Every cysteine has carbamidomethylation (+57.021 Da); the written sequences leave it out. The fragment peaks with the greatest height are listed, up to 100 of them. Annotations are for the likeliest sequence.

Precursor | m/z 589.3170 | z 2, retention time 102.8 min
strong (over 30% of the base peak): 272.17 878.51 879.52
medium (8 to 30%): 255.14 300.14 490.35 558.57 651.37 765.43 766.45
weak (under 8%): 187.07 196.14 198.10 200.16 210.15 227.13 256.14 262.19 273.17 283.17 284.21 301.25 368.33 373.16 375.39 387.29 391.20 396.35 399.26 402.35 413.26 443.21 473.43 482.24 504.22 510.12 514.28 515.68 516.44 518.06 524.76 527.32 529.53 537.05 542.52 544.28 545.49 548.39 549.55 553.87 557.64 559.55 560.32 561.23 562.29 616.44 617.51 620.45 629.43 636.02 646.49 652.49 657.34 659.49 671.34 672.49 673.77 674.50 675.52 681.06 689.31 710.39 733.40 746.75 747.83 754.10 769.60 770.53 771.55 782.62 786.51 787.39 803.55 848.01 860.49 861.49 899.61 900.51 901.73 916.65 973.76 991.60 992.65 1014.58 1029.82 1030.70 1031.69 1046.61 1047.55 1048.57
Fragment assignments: 262.19 (y2 +DK), 391.20 (y3 +E), 504.22 (y4 +L), 651.37 (y5 +F), 765.43 (y6 +N), 878.51 (y7 +L), 991.60 (y8 +I), 300.14 (b2 +WI), 413.26 (b3 +L), 373.16 (y3-H2O), 860.49 (y7-H2O), 657.34 (b5-NH3), 770.53 (b6-NH3), 899.61 (b7-NH3), 272.17 (a2), 652.49 (y5 isotope), 766.45 (y6 isotope), 879.52 (y7 isotope), 992.65 (y8 isotope)
Leading candidate: WILNFLEDK
Probability: 99%
PTMs: none | Chemical formula: C57H84N12O15 | Monoisotopic mass: 1176.6179 Da | Mass error: +1.3 ppm | Explained intensity: 59% | Cleavages seen: 7 of 8 | Precursor neutral mass: 1176.619 Da | Order not fixed by the main ion series: D8-K9

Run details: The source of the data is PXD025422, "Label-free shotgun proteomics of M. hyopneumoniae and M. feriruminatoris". The study covers Mesomycoplasma hyopneumoniae 232 and Mycoplasma feriruminatoris. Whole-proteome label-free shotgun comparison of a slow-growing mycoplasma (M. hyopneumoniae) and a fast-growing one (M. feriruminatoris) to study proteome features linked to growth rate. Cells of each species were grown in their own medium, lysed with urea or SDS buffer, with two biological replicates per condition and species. Sample conditions: strain: 232; material: cells; medium: Hayflick medium without glucose with 0.5% sodium pyruvate; time: 48 h growth. Protease for the digest: trypsin. Acquisition: CID on LTQ Orbitrap Velos. Fragment tolerance: 0.5 m/z.